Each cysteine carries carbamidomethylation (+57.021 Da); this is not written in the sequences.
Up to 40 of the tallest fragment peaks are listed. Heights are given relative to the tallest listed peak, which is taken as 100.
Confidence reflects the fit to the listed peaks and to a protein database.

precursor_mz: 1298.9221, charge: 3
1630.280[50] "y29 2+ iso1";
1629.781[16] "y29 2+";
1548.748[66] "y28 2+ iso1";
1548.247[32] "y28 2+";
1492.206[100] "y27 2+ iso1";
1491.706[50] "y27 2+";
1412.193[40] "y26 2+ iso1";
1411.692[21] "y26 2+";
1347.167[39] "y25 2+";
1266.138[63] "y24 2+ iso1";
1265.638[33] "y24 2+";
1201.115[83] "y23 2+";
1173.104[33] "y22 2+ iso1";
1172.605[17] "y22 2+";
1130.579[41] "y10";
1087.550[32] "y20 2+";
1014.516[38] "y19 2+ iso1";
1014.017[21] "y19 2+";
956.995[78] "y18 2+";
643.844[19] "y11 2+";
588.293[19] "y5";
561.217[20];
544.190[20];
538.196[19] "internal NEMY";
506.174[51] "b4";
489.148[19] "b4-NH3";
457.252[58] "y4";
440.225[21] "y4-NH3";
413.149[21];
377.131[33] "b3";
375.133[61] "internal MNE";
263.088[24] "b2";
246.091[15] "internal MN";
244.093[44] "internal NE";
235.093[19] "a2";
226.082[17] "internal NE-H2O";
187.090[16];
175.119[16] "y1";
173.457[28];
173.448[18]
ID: MMNEMYLCEYEGGLFNGGAAQLERPNAFLMPQGR
Match confidence: confident
Mods: only the fixed ones | Chemical formula: C168H256N46O51S5 | Explained intensity: 91% | Bond coverage: 19 of 33 | From protein: Beta-eliminating lyase (tnaA, D5RF17) | Protein positions: 116-149 | Protein's organism: Fusobacterium nucleatum | Neutral mass: 3893.744 Da

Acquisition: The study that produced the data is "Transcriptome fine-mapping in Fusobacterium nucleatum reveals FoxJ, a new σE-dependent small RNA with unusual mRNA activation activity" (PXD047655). Species sampled: Fusobacterium nucleatum subsp. nucleatum ATCC 23726. Digestion protease: trypsin. MS/MS on Orbitrap Fusion, fragmentation by HCD.